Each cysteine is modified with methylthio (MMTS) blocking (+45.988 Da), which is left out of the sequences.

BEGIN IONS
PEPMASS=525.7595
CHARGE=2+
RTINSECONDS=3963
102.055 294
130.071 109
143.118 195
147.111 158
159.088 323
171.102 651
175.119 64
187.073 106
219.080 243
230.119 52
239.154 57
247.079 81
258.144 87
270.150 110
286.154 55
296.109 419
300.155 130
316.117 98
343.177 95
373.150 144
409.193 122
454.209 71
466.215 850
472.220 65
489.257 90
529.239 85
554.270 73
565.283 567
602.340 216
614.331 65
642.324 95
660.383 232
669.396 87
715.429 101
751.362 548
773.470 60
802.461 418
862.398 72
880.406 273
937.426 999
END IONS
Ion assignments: y8 937.426; y4 466.215; y5 565.283; y6 751.362; y2 296.109; imm. E 102.055; y7 880.406; a2 143.118; y1 147.111; internal GEW 373.150; b3 300.155; y3 409.193; internal GE 187.073; b6 642.324; internal WVG 343.177; y7-H2O 862.398; internal GEWV 472.220; a6 614.331; internal WV 286.154
Top candidate: LGEWVGLCK
Certainty: 0.99
Modifications: only the fixed ones | Molecular formula: C47H75N11O12S2 | Calculated monoisotopic mass: 1049.5038 Da | Share of listed intensity explained: 61% | Neutral mass: 1049.504 Da

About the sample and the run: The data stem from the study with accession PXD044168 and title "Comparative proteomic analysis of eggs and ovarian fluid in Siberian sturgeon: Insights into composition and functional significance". The sample was obtained from Acipenser baerii. The protein sample was treated with trypsin for digestion. The instrument used was Orbitrap Exploris 480.